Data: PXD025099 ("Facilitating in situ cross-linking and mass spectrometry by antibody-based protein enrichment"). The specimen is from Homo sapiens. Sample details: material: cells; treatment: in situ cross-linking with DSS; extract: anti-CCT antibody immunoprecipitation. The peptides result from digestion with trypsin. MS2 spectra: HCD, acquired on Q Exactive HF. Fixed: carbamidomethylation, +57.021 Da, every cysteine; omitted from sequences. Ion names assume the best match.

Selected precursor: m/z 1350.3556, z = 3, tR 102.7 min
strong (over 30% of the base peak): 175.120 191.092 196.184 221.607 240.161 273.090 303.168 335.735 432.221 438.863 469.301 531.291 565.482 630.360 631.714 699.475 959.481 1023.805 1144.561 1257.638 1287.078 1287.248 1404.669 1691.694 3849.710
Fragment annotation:
175.120	y1 +R
432.221	y3 +QE
531.291	y4 +V
630.360	y5 +V
959.481	y8 +AEE
1144.561	y10 +GQ
1257.638	y11 +L
1404.669	y12 +M[+15.9949]
Suggested sequence: RIAKASGATILSTLANLEGEETFEAAM[+15.9949]LGQAEEVVQER (low, 60%) / something unlisted (low, 40%)